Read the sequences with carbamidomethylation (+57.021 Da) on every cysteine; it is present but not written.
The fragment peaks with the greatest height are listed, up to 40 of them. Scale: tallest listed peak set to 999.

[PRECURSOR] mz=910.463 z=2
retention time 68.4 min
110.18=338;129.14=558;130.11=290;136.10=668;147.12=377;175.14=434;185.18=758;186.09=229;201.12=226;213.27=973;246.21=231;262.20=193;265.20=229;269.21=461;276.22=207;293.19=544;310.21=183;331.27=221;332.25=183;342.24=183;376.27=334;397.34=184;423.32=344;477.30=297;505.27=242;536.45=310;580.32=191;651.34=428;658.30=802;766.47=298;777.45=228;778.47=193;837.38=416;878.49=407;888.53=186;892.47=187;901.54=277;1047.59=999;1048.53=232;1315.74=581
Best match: LVYEPGNPLADANGYVK
Probability correct: 99%
Modified residues: none
Observed mass: 1818.911 Da
Order not fixed by the main ion series: L1-V2, P5-N7, P8-L9, N13-Y15
Explained peaks: 147.12: y1+ | 246.21: y2+ | 580.32: y5+ | 651.34: y6+ | 766.47: y7+ | 837.38: y8+ | 1047.59: y10+ | 1315.74: y13+ | 658.30: y13++ | 213.27: b2+ | 376.27: b3+ | 505.27: b4+ | 129.14: y1-H2O+ | 185.18: a2+ | 477.30: a4+ | 901.54: precursor-H2O++ | 136.10: Imm-Y | 1048.53: y10+ iso1

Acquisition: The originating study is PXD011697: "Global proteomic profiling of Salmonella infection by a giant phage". Sample details: organism: Salmonella enterica serovar Typhimurium; material: cells; medium: M9CA medium with glucose. Proteins were subjected to digestion with trypsin. Data acquired on Orbitrap Fusion Lumos. Fragment masses are of low resolution, good to about 0.5 m/z.